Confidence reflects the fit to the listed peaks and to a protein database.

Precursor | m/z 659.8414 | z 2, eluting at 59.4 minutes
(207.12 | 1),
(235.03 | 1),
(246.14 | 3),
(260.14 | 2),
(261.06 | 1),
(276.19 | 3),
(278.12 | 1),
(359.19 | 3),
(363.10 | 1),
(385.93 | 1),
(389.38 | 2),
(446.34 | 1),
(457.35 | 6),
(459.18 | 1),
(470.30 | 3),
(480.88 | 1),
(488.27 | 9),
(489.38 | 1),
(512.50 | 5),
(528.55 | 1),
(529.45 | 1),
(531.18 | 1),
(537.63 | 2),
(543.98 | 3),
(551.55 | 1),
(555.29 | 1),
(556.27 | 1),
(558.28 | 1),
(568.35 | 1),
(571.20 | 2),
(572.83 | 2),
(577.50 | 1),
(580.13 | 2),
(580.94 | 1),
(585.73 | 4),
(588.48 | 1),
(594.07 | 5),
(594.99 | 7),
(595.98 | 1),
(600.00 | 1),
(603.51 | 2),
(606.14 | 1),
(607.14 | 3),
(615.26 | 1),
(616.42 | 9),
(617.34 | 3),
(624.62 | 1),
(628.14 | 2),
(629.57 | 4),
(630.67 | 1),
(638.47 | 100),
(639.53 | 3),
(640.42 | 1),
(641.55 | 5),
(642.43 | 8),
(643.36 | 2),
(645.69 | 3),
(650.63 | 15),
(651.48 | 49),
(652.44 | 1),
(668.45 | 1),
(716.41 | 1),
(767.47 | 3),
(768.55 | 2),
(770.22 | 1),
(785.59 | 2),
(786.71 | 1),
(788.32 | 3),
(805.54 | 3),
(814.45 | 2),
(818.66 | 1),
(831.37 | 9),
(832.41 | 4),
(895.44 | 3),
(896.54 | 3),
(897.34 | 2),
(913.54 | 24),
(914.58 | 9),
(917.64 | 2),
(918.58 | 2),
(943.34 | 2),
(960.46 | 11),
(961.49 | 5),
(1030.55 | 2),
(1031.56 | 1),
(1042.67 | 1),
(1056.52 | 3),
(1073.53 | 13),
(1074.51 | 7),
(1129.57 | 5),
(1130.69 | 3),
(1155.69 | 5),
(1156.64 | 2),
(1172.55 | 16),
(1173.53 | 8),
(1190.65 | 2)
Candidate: (carb)-SFQPGRDELVK
Reliability: very likely, 85%
Alternative assignments: none close
Modified residues: carbamylation on the N-terminus
Molecular formula: C57H91N17O19
Calculated mass: 1317.6677 Da
Mass error: +0.4 ppm
Bond coverage: 6 of 10
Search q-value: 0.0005
Organism: Bacillus subtilis
Precursor neutral mass: 1317.668 Da
Identified fragments:
y2: 246.14
y3: 359.19
y4: 488.27
y8: 913.54
y8^2+: 457.35
y10^2+: 594.99
b7: 831.37
b8: 960.46
b9: 1073.53
b10: 1172.55
y4-H2O: 470.30
y8-H2O: 895.44
y8-NH3: 896.54
b2-H2O: 260.14
b9-NH3: 1056.52
b10-NH3: 1155.69
p-H2O^2+: 650.63
y4 M+1: 489.38
b7 M+1: 832.41
y8 M+1: 914.58
b8 M+1: 961.49
b9 M+1: 1074.51
b10-NH3 M+1: 1156.64
b10 M+1: 1173.53

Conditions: organism=Bacillus subtilis subsp. subtilis str. 168. Sample details: strain: 168 trp+; material: cells; extract: Lys-C digest; method: LTQ Orbitrap Elite, CID. Precursor fragmentation: CID. Expect fragment mass errors of up to 0.5 m/z.